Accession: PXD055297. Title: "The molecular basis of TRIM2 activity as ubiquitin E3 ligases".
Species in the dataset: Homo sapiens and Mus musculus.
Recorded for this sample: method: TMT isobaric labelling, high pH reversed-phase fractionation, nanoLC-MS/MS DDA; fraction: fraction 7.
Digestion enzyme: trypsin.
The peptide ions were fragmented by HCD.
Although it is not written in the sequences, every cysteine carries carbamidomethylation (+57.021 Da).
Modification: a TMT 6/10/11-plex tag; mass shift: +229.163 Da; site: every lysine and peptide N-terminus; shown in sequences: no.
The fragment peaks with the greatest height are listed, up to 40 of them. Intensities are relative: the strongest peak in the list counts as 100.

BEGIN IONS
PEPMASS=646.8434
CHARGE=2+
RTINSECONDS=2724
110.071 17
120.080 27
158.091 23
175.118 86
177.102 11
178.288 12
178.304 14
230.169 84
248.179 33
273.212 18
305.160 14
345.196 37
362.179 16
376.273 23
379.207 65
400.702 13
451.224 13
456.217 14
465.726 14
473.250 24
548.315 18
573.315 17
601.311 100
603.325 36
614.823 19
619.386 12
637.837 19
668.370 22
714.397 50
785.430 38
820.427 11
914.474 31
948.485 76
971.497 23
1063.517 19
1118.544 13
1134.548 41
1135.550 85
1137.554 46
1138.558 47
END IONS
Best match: N(deam)GAQIAEGFR - 99%
Formula: C53[13C]4H90N15[15N]O18
Monoisotopic mass: 1291.6724 Da
Error: -0.1 ppm
Matched intensity: 58%
Bond coverage: 8 of 9
Source protein: RNA-binding protein 34 (Rbm34, Q8C5L7)
Species: Mus musculus
Observed mass: 1291.672 Da
Ions assigned:
Imm-F: 120.080
y_1-NH3+: 158.091
y_1+: 175.118
cleaved tag: 230.169
y_2-NH3+: 305.160
b_1+: 345.196
y_3-NH3+: 362.179
y_3+: 379.207
b_3+: 473.250
a_4+: 573.315
b_4+: 601.311
p-H2O++: 637.837
b_5+: 714.397
b_6+: 785.430
y_7+: 820.427
b_7+: 914.474
y_9+: 948.485
b_8+: 971.497